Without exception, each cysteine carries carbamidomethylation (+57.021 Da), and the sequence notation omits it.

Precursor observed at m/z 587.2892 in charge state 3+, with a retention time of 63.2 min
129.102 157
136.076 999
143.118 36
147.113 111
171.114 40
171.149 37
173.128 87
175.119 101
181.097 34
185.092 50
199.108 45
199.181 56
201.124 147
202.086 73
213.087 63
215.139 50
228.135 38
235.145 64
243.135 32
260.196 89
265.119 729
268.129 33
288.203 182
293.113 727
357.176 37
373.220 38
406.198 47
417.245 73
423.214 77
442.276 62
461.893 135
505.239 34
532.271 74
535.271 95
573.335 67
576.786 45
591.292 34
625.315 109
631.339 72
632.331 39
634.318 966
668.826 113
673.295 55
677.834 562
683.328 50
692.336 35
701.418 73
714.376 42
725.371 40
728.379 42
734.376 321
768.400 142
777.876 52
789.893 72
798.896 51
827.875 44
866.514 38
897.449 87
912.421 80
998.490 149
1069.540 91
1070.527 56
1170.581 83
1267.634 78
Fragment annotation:
- y1, 175.119
- y2, 288.203
- y3, 417.245
- y4, 532.271
- y5, 631.339
- y6, 768.400
- y7, 897.449
- y8, 998.490
- y9^2, 535.271
- y10, 1170.581
- y11, 1267.634
- y11^2, 634.318
- y12^2, 677.834
- y13^2, 734.376
- y14^2, 798.896
- b2, 293.113
- b3, 406.198
- y10-18^2, 576.786
- y11-18^2, 625.315
- y12-18^2, 668.826
- y13-18^2, 725.371
- y14-18^2, 789.893
- a2, 265.119
- internal PT-28, 171.114
- internal IS-28, 173.128
- internal PT-18, 181.097
- internal SP, 185.092
- internal PT, 199.108
- internal IS, 201.124
- internal EI-28, 215.139
- internal EI, 243.135
- internal SPTA, 357.176
- imm(Y), 136.076
Putative peptide: YEISPTATEHVDELR
Conf.: near certain, 99%
Other possibilities: none close
Mods: none
Theoretical neutral mass: 1758.8424 Da
Bonds covered: 14 of 14
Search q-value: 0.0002
Stretches of unproven order: none

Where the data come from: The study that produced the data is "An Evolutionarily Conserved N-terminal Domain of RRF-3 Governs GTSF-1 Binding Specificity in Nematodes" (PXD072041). The study covers Caenorhabditis briggsae and Pristionchus pacificus. Conditions of this sample: material: whole animals (gravid adults); genotype: wild type; treatment: IgG control (rabbit IgG); time: adult; extract: immunoprecipitation. Protein cleavage by trypsin. Which instrument and fragmentation? Q Exactive Plus and HCD.